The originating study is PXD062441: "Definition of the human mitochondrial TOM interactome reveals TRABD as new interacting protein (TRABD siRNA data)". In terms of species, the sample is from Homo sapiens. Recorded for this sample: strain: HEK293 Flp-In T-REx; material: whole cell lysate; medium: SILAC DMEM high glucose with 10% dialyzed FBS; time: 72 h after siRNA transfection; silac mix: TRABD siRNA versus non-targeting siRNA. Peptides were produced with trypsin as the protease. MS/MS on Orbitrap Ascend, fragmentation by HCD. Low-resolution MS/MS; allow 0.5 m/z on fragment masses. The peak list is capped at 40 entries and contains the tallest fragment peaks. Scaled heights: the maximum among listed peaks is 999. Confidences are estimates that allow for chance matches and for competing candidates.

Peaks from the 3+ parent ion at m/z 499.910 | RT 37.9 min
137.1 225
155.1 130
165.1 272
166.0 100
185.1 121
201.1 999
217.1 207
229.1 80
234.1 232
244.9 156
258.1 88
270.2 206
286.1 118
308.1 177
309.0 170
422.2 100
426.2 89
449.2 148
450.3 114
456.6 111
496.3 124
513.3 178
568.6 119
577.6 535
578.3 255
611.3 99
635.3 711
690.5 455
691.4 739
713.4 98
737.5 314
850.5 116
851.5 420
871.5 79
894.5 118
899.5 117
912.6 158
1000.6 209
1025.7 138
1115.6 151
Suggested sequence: DLDELSR(+10.01)YPEDK(+8.01)
How sure: almost certain
Mods: a heavy SILAC label on R7 and a heavy SILAC label on K12 | Calculated mass: 1496.7114 Da | Share of listed intensity explained: 48% | Bond coverage: 8 of 11 | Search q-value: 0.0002 | Species: Homo sapiens | Precursor neutral mass: 1496.708 Da | Order not shown by the fragments: S6-Y8, P9-E10
Fragment annotation:
m/z 137.1: y1-H2O
m/z 155.1: y1
m/z 201.1: a2
m/z 229.1: b2
m/z 270.2: y2
m/z 456.6: y7^2
m/z 496.3: y4
m/z 513.3: y8^2
m/z 577.6: y9^2
m/z 635.3: y10^2
m/z 691.4: y11^2
m/z 912.6: y7
m/z 1025.7: y8